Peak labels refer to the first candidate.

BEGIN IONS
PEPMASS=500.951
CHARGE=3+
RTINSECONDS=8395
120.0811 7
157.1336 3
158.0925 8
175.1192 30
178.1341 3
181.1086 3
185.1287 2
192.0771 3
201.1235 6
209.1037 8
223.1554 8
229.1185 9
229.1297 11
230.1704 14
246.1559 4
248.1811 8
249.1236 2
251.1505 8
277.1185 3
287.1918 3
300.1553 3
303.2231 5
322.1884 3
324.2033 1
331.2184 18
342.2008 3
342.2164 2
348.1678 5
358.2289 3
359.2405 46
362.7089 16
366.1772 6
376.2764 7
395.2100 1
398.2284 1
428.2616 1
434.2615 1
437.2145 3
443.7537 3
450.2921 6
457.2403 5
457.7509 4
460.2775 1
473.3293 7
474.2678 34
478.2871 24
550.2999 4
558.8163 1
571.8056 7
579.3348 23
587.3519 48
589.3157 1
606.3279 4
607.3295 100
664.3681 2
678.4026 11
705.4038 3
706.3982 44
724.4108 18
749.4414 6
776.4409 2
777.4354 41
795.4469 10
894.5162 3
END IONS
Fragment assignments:
y1: 175.1192
y2: 246.1559
y3: 359.2405
y4: 474.2678
y5: 587.3519
y6: 724.4108
y6^2+: 362.7089
y7: 795.4469
y7^2+: 398.2284
y8: 894.5162
b1: 331.2184
b2: 478.2871
b3: 607.3295
b4: 706.3982
b5: 777.4354
b6^2+: 457.7509
b8^2+: 571.8056
y1-NH3: 158.0925
y2-NH3: 229.1297
y3-NH3: 342.2164
y4-NH3: 457.2403
b2-H2O: 460.2775
b3-H2O: 589.3157
a1: 303.2231
a2: 450.2921
a3: 579.3348
a4: 678.4026
a5: 749.4414
internal-LA-CO: 157.1336
internal-AH-CO: 181.1086
internal-LA: 185.1287
internal-EV-CO: 201.1235
internal-AH: 209.1037
internal-HL-CO: 223.1554
internal-EV: 229.1185
internal-FE-CO: 249.1236
internal-HL: 251.1505
internal-FE: 277.1185
internal-EVA: 300.1553
internal-AHL: 322.1884
internal-LDL: 342.2008
internal-HLD: 366.1772
internal-EVAH: 437.2145
imm(F): 120.0811
whole tag: 230.1704
Top candidate: [+229.1629]-TFEVAHLDLAR
How sure: 99%
Mods: a TMT 6/10/11-plex tag on the N-terminus | Molecular formula: C65[13C]4H110N17[15N]O19 | Intensity explained: 91% | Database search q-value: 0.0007 | Protein match: Antiviral innate immune response effector IFIT1 (IFIT1, P09914) | Protein positions: 338-348 | Taxon: Homo sapiens

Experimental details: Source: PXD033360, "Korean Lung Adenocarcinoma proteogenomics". The analysed material came from Homo sapiens. Sample details: material: lung tissue; clinical group: never-smoker lung adenocarcinoma without EGFR or ALK alteration; extract: tryptic peptides, high-pH reversed-phase fraction, global proteome; fraction: 19. The proteins had been digested by trypsin. Acquisition: HCD on Q Exactive.